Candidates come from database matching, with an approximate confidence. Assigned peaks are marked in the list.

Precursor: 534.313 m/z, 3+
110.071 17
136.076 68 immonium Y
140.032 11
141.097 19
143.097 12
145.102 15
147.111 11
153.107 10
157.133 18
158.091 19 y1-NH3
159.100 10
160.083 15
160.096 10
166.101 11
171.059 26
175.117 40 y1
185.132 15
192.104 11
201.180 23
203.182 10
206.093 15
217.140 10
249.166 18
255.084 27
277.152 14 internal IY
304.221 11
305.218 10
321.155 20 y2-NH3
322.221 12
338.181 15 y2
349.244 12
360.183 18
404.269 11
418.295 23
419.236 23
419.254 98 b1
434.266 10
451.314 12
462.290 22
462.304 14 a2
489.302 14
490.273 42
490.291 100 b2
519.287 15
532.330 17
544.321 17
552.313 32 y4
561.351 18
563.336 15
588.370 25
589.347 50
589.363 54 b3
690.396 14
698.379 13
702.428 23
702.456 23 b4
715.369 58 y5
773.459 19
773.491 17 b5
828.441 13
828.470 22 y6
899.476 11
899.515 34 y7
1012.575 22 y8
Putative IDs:
* [iTRAQ8plex]-NAVLAIYTIYR | 99%
PTMs: an iTRAQ 8-plex tag on the N-terminus; Share of listed intensity explained: 45%; Bonds covered: 9 of 10; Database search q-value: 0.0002; From protein: Coatomer subunit beta (Copb1, Q9JIF7); Residues: 154-164; Species: Mus musculus; Precursor neutral mass: 1599.917 Da; Order not shown by the fragments: T8-I9

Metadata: The sample is from Mus musculus. The sample: material: cultured fibroblast cells; time: 24 h treatment; medium: DMEM with 10% fetal bovine serum; mixed in run: normal NIH-3T3 and Ras-transformed NIH-3T3 cells treated with vehicle (DMSO), geldanamycin, PU-H71 or pochoxime A. The protease here was trypsin. MS instrument: TripleTOF 5600.